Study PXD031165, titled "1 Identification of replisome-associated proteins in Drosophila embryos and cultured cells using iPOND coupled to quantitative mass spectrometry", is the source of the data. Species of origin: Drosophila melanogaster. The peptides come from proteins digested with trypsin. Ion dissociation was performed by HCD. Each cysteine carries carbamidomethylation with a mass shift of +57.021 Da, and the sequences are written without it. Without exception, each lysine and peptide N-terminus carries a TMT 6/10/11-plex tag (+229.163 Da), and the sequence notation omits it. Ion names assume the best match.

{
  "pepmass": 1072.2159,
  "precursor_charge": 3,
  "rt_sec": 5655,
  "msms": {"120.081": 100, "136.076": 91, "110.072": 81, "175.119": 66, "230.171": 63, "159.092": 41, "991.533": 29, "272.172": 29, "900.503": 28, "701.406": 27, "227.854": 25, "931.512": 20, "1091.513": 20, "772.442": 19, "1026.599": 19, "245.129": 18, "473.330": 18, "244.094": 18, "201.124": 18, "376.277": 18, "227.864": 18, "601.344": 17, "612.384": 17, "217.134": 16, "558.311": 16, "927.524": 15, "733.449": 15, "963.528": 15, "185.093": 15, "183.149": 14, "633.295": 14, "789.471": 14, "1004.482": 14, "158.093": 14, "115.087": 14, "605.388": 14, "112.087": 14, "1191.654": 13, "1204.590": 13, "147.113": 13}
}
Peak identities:
- y1 +R, 175.119
- y2 +P, 272.172
- y5 +QIV, 612.384
- y8 +SID, 927.524
- y9 +V, 1026.599
- b3 +LVY, 605.388
- b4 +Q, 733.449
- b6 +EE, 991.533
- b8 +LS, 1191.654
- y1-NH3, 158.093
- LS internal, 201.124
- DQ internal, 244.094
- immonium R-NH3, 112.087
- immonium F, 120.081
- immonium Y, 136.076
- whole tag, 230.171
Shortlist:
1) LVYQEELSDTFGEYGDIVSIDQIVPR (90%)
Modifications: only the fixed ones
Matched intensity: 51%
Neutral mass: 3213.626 Da